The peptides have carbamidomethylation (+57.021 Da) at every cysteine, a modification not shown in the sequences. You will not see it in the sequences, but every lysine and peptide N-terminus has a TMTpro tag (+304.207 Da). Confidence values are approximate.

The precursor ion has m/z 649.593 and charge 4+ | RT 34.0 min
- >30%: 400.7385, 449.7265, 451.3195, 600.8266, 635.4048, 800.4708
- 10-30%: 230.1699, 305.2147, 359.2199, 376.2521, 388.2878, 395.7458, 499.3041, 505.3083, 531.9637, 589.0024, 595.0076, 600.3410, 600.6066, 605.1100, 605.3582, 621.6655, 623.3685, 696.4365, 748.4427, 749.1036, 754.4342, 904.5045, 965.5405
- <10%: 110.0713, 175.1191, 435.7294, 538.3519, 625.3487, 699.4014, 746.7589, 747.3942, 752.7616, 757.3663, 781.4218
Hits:
#1 AANRT(+79.97)PPKS(+79.97)PGDPSK (confidence 99%)
PTMs: phosphorylation on T5 and phosphorylation on S9
Chemical formula: C88[13C]21H184N24[15N]6O37P2
Monoisotopic mass: 2594.3441 Da
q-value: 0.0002
Taxon: Homo sapiens
Residues the ladder does not order: A2-R4, P6-S9, P10-D12
Ion assignments: 305.2147: whole tag, 359.2199: b4++, 376.2521: b1, 400.7385: b5-H3PO4++, 449.7265: b5++, 451.3195: y1, 538.3519: y2, 635.4048: y3, 800.4708: b5-H3PO4, 904.5045: y6

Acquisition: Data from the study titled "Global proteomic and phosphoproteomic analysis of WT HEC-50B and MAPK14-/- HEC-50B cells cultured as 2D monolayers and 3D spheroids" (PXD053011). The specimen is from Homo sapiens. Experimental condition: strain: HEC-50B; material: cells; time: 12 days culture; extract: phosphopeptides (Fe-NTA enrichment); mixed conditions: wild type and MAPK14 knockout, 2D monolayer and 3D spheroid; fraction: 4. The protein sample was treated with trypsin for digestion. Acquired on Orbitrap Exploris 480 with HCD.